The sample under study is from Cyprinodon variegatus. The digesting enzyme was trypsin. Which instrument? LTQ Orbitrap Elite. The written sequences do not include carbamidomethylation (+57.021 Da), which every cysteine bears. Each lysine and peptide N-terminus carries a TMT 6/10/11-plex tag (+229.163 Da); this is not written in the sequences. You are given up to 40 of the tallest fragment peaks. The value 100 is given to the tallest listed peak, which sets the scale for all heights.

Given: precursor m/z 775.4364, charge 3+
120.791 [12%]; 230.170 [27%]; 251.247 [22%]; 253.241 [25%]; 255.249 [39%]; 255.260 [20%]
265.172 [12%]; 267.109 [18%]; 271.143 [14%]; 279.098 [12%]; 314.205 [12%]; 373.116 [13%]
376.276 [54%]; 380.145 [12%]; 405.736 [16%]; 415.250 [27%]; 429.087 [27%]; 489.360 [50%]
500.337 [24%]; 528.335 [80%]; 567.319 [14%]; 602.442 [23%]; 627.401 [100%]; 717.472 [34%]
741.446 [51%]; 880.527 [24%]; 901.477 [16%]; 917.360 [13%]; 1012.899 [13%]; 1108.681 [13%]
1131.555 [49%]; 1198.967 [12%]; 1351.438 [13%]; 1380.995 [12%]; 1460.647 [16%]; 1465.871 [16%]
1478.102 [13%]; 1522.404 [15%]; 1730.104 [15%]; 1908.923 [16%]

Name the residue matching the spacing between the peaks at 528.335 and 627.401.
It works out to 99.066, which fits valine (V) (residue mass 99.068).

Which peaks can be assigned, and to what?
b4+ at 627.40, b3+ at 528.34, y1+ at 376.28, b5+ at 741.45, y2+ at 489.36, y4+ at 717.47, whole tag at 230.17, b2+ at 415.25, a3+ at 500.34, y5+ at 880.53, y3+ at 602.44, b6+ at 901.48, internal-TYD at 380.15, internal-LVT at 314.21, internal-YD at 279.10

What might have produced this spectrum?
NALVNCTELVTYDLIK - very strong, 99%

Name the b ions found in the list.
b2, b3, b4, b5 and b6.

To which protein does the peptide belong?
Dicarboxylate carrier UCP2 (A0A3Q2DR56), residues 183 to 198.

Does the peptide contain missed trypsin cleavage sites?
No.

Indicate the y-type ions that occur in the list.
y1, y2, y3, y4 and y5.